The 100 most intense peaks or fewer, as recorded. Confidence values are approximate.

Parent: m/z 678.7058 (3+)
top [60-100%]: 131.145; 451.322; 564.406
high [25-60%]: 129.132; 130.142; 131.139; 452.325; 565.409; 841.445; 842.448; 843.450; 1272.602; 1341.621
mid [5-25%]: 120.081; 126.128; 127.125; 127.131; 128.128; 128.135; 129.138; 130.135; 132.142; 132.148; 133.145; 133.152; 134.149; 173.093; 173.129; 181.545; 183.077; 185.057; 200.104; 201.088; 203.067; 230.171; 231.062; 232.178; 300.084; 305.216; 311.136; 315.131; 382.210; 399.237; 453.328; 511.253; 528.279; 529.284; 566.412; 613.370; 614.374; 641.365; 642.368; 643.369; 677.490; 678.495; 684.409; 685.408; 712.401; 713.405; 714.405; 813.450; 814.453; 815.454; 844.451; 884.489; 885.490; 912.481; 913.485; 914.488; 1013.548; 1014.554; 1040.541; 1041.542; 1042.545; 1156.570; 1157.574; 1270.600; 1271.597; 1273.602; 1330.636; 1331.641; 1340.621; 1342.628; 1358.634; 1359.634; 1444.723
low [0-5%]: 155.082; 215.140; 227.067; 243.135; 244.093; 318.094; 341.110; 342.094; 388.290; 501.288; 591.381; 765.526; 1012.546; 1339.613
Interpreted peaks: 451.32 is y1 +K[+304.2071]; 564.41 is y2 +L; 243.14 is b2 +IE; 399.24 is b3 +R; 528.28 is b4 +E; 641.37 is b5 +L; 712.40 is b6 +A; 841.45 is b7 +E; 912.48 is b8 +A; 1040.54 is b9 +Q; 1270.60 is b11 +DD; 382.21 is b3-NH3; 511.25 is b4-NH3; 1339.61 is b12-H2O; 215.14 is a2; 613.37 is a5; 684.41 is a6; 813.45 is a7; 884.49 is a8; 1012.55 is a9; 300.08 is int. DDS-H2O; 315.13 is int. AQD; 318.09 is int. DDS; 305.22 is cleaved tag; 126.13 is tag reporter; 127.13 is tag reporter; 127.13 is tag reporter; 128.13 is tag reporter; 128.14 is tag reporter; 129.13 is tag reporter; 129.14 is tag reporter; 130.14 is tag reporter; 130.14 is tag reporter; 131.14 is tag reporter; 131.15 is tag reporter; 132.14 is tag reporter; 132.15 is tag reporter; 133.15 is tag reporter; 133.15 is tag reporter; 134.15 is tag reporter; 452.33 is y1 M+1; 453.33 is y1 M+2; 565.41 is y2 M+1; 566.41 is y2 M+2; 614.37 is a5 M+1; 642.37 is b5 M+1
Possible identities:
1. IERELAEAQDDSILK[+304.2071] (confidence 99%)
Mods: a TMTpro tag on K15
Chemical formula: C81[13C]7H149N21[15N]2O31
Calculated monoisotopic mass: 2033.0965 Da
Explained intensity: 62%
Bond coverage: 11 of 14
Taxon: Mus musculus

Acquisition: This sample is of Mus musculus origin. Cortex synaptic (Triton-insoluble) fraction; urea/thiourea extraction, barocycler trypsin digestion, TMTpro 16plex labelling, high-pH reversed-phase fractionation with concatenation; nanoLC C18 on Orbitrap Eclipse with FAIMS (CV -45/-60/-75), HCD MS2. Experimental condition: strain: Ts65Dn x B6C3F1 offspring; material: cerebral cortex synaptic fraction; extract: Triton-insoluble synaptic fraction. The protease here was trypsin.